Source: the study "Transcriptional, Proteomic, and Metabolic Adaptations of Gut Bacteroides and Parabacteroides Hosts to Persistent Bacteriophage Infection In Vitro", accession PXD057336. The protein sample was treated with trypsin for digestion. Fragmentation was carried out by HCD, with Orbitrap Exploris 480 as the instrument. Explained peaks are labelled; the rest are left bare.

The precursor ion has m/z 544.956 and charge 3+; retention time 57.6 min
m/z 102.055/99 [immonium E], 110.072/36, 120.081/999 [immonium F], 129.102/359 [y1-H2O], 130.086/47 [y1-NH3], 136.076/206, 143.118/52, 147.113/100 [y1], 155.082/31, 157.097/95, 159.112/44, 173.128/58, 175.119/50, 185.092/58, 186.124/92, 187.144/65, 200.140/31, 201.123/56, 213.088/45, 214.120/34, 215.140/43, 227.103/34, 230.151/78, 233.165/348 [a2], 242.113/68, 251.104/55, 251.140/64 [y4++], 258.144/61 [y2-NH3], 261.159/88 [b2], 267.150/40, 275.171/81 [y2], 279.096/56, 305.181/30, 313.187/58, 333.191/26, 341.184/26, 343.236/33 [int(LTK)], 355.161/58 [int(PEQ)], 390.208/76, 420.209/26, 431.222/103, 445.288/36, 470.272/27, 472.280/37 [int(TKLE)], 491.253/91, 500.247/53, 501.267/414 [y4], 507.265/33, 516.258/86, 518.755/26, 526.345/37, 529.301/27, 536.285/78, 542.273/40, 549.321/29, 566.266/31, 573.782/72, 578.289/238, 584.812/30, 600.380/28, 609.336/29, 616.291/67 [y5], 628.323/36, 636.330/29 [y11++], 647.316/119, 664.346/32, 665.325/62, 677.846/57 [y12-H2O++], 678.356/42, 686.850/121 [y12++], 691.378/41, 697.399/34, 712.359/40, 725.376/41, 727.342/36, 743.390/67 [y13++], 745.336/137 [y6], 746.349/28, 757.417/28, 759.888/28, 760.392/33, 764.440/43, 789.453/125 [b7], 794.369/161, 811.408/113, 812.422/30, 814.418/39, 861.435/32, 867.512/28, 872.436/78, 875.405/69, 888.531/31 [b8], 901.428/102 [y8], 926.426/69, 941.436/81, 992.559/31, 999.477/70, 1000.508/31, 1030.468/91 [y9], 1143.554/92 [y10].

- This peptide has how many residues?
  Residue count: 14.

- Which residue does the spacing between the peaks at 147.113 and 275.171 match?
  They sit 128.058 apart, and that matches glutamine (Q) (residue mass 128.059).

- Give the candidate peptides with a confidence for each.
  FLTKLEGVEDPEQK, probability 99%

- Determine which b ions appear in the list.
  b2, b7 and b8.